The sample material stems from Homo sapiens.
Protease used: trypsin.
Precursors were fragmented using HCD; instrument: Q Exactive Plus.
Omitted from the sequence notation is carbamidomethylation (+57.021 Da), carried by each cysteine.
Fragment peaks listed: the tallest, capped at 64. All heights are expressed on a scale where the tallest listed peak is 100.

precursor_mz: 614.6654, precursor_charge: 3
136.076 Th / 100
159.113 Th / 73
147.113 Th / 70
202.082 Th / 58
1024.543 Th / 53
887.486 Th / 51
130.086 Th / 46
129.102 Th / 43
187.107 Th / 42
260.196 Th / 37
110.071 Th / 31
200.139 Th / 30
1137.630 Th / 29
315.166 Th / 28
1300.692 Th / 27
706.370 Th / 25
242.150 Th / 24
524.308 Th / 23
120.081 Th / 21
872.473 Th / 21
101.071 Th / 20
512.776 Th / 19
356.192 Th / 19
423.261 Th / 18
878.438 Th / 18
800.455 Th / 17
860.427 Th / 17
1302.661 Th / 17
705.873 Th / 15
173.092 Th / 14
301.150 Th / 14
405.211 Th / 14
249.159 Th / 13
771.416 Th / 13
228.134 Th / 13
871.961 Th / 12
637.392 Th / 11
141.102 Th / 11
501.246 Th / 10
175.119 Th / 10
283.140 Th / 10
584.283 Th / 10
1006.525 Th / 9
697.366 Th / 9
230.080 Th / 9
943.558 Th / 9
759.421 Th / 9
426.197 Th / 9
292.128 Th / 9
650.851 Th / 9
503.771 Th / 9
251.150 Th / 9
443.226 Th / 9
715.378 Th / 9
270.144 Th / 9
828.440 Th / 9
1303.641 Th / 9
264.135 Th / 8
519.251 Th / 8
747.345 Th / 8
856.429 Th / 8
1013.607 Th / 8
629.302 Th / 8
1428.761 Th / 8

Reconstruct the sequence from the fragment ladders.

The neutral mass of the precursor (m/z 614.6654, 3+) is 1840.974 Da.

y series, C-terminal residue first, counted from water plus a proton (19.018):
y1 147.113: +128.095 = K
y2 260.196: +113.083 = L/I
y3 423.261: +163.065 = Y
y4 524.308: +101.047 = T
y5 637.392: +113.084 = L/I
y6 800.455: +163.063 = Y
y7 887.486: +87.031 = S
y8 1024.543: +137.057 = H
y9 1137.630: +113.087 = L/I
y10 1300.692: +163.062 = Y
y11 1428.761: +128.069 = Q
Remainder from the last y ion to MH+: 413.22 = a stretch of undetermined residues

b ladder from the N-terminus, baseline proton = 1.007:
b2 187.107: +186.100 = a gap (could be S + V, in either order)
b3 301.150: +114.043 = N

Across the two ladders, b 301.150 to the complement of y 1428.761: 113.08 = L/I

The steps fix [186.100 Da]NLQYLHSYLTYLK, where a mass stands for residues that they leave open. I and L are not distinguished.

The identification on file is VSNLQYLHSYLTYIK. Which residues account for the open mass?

- VS: calculated 186.100, observed 186.100
Peptide mass: 1840.972 Da (calculated).

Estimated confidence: 0.99
Peaks accounted for: 101.07 -> immonium Q | 110.07 -> immonium H | 129.10 -> y1-H2O | 130.09 -> y1-NH3 | 136.08 -> immonium Y | 147.11 -> y1 | 159.11 -> a2 | 187.11 -> b2 | 200.14 -> int NL-CO | 202.08 -> int SN | 228.13 -> int NL | 242.15 -> int LQ | 251.15 -> int LH | 260.20 -> y2 | 264.14 -> int QY-CO | 283.14 -> b3-H2O | 292.13 -> int QY | 301.15 -> b3 | 315.17 -> int SNL | 356.19 -> int NLQ | 405.21 -> int LQY | 423.26 -> y3 | 443.23 -> int SNLQ | 501.25 -> int YLHS | 503.77 -> y8-H2O(2+) | 512.78 -> y8(2+) | 524.31 -> y4 | 637.39 -> y5 | 650.85 -> y10(2+) | 705.87 -> y11-H2O(2+) | 706.37 -> y11-NH3(2+) | 771.42 -> y12(2+) | 800.46 -> y6 | 828.44 -> y13(2+) | 871.96 -> y14(2+) | 887.49 -> y7 | 1024.54 -> y8 | 1137.63 -> y9 | 1300.69 -> y10 | 1428.76 -> y11